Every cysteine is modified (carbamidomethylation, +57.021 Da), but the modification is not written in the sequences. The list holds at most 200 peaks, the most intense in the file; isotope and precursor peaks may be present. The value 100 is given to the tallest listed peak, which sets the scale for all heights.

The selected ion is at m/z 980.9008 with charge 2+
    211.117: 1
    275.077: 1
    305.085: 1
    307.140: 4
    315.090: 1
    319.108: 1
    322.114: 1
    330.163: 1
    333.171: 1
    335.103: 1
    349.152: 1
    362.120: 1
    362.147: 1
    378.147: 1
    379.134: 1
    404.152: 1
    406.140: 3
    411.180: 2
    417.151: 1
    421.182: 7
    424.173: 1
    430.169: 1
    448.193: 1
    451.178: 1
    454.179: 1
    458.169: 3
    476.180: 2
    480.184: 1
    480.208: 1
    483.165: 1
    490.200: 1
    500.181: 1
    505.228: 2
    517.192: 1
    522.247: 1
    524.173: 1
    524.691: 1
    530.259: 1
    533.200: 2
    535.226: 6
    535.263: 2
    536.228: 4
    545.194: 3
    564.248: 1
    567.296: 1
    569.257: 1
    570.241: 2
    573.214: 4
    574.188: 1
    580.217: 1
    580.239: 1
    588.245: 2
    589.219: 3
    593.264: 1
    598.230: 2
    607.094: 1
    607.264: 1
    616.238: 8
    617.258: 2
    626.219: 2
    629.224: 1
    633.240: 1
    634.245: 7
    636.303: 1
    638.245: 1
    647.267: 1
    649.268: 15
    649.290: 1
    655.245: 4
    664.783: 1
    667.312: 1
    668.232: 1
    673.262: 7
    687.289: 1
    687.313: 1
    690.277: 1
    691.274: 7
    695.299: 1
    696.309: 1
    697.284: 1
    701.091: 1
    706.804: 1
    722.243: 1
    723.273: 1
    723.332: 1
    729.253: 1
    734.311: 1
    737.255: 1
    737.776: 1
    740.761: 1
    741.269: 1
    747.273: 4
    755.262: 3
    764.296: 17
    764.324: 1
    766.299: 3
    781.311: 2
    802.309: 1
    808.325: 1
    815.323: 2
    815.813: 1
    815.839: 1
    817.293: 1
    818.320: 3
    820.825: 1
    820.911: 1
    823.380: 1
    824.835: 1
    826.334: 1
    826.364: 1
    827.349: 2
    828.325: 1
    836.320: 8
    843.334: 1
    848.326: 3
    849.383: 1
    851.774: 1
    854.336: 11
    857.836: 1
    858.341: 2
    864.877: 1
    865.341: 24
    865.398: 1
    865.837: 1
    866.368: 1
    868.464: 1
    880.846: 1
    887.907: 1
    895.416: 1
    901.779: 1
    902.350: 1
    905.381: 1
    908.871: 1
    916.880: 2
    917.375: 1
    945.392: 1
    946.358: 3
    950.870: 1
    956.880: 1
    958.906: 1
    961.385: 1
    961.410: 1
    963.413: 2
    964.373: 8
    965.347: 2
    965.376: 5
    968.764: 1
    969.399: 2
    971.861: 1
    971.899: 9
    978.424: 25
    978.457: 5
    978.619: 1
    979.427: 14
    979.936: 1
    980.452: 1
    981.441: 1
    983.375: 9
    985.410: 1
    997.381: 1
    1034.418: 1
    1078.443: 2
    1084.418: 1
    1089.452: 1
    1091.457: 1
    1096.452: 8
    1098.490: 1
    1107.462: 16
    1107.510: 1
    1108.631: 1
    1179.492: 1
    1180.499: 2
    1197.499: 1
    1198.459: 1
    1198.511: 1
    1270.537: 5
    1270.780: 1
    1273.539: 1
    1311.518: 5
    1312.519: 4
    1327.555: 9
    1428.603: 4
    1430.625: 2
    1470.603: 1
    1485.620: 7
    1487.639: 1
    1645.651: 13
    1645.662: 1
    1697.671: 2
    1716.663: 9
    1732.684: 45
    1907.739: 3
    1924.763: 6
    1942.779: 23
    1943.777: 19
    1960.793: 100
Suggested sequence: EVSCGTGYELTDNNNCK
Match confidence: 99%
Mods: only the fixed ones | Elemental formula: C77H121N23O33S2 | Monoisotopic mass: 1959.7939 Da | Precursor mass error: -3.5 ppm | Bonds covered: 14 of 16 | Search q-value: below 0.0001 | Residues the ladder does not order: E1-V2, C16-K17
Peaks accounted for: 275.077 = int. NC; 307.140 = y2; 319.108 = int. CGT; 330.163 = int. LTD; 404.152 = y3-NH3; 406.140 = int. SCGT; 421.182 = y3; 451.178 = int. TGYE; 458.169 = b4-H2O; 476.180 = b4; 533.200 = b5; 535.226 = y4; 536.228 = y4 13C; 616.238 = b6-H2O; 634.245 = b6; 649.268 = y5; 673.262 = b7-H2O; 691.274 = b7; 734.311 = y13-H2O++; 747.273 = y6-NH3; 764.296 = y6; 826.334 = a8; 836.320 = b8-H2O; 848.326 = y7-NH3; 854.336 = b8; 857.836 = y15-H2O++; 858.341 = y15-NH3++; 865.341 = y7; 961.410 = y8-NH3; 965.347 = b9-H2O; 971.899 = precursor-H2O++; 978.424 = y8; 979.427 = y8 13C; 983.375 = b9; 1078.443 = b10-H2O; 1089.452 = y9-H2O; 1096.452 = b10; 1107.462 = y9; 1179.492 = b11-H2O; 1197.499 = b11; 1198.511 = b11 13C; 1270.537 = y10; 1327.555 = y11; 1428.603 = y12; 1485.620 = y13; 1645.651 = y14; 1732.684 = y15; 1960.793 = precursor

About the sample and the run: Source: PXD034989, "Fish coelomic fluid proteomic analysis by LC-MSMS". The proteins were cleaved with trypsin. Instrument for these spectra: timsTOF Pro.